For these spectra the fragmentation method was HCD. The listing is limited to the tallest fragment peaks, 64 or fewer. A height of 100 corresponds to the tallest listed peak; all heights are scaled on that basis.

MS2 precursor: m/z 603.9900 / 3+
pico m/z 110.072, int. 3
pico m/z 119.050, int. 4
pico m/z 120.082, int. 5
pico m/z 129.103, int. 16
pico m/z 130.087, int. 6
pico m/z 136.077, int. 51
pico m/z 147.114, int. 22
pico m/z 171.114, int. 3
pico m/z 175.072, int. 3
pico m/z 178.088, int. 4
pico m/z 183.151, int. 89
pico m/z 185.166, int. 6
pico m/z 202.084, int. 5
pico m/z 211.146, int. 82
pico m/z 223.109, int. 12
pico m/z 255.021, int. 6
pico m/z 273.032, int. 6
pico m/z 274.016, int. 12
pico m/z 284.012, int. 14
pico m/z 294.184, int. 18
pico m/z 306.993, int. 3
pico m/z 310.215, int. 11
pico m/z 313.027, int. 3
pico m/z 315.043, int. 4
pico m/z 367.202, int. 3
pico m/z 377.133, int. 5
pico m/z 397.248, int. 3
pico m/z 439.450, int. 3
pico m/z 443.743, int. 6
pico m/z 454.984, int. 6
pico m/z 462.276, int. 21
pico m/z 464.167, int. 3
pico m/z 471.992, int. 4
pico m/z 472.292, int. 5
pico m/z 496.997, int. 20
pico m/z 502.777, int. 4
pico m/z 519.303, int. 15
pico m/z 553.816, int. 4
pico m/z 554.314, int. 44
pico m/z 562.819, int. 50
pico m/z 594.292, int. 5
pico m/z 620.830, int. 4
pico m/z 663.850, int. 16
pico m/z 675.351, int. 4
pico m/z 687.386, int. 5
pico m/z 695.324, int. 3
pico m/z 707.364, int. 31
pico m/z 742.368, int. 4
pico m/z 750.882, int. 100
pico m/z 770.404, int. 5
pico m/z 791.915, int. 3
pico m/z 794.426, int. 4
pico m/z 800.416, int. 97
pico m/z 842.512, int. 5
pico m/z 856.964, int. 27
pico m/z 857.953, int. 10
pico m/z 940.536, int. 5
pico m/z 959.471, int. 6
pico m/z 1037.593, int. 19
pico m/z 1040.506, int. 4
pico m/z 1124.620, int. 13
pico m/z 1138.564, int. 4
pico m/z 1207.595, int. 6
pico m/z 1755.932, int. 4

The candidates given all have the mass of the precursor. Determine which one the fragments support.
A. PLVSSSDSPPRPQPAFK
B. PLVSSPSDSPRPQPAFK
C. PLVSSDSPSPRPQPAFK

Best fit: A

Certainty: good
Fragment assignments: [(120.082, "immonium F"), (129.103, "y1-H2O"), (130.087, "y1-NH3"), (147.114, "y1"), (175.072, "internal SS"), (183.151, "a2"), (211.146, "b2"), (294.184, "y2"), (310.215, "b3"), (377.133, "internal SSSD"), (397.248, "b4"), (462.276, "y4"), (519.303, "y9^2+"), (553.816, "y10-H2O^2+"), (562.819, "y10^2+"), (663.850, "y12^2+"), (687.386, "y6"), (707.364, "y13^2+"), (742.368, "y14-NH3^2+"), (750.882, "y14^2+"), (800.416, "y15^2+"), (856.964, "y16^2+"), (940.536, "y8"), (1037.593, "y9"), (1124.620, "y10")]